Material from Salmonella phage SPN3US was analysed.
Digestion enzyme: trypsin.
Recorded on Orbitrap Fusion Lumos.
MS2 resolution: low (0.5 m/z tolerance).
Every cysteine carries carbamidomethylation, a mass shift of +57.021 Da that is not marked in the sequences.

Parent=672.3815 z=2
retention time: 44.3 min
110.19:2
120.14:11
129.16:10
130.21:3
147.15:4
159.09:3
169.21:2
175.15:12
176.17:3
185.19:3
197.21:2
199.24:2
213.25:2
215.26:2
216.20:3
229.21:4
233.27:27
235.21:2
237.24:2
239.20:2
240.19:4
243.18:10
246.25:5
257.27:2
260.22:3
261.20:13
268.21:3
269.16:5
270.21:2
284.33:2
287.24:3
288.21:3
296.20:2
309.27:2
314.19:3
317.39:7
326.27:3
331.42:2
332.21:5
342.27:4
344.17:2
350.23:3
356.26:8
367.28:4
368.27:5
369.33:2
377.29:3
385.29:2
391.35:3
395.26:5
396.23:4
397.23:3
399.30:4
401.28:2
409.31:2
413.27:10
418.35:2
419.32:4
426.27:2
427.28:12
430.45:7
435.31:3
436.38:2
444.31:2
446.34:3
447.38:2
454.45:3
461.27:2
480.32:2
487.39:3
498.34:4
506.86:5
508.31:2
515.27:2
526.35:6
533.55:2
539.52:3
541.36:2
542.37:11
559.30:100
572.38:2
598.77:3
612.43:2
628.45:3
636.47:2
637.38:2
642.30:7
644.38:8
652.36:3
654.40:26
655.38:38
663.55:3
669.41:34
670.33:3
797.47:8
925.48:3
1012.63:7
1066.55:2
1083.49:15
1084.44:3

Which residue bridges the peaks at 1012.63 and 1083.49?
Gap 70.86: alanine (A), residue mass 71.04.

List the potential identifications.
1. FIASQKPHFIR, probability 99%

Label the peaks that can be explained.
y1 175.15
y2 288.21
y3 435.31
y4 572.38
y5 669.41
y6 797.47
y7 925.48
y8 1012.63
y9 1083.49
y9 2+ 542.37
b2 261.20
b3 332.21
b4 419.32
y5-NH3 652.36
b2-H2O 243.18
b3-H2O 314.19
b4-H2O 401.28
a2 233.27
a4 391.35
y5 isotope 670.33
y9 isotope 1084.44

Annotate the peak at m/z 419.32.
Peak at m/z 419.32, assigned b4: the first 4 residues (FIAS), charge 1+.

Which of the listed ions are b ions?
b2, b3 and b4.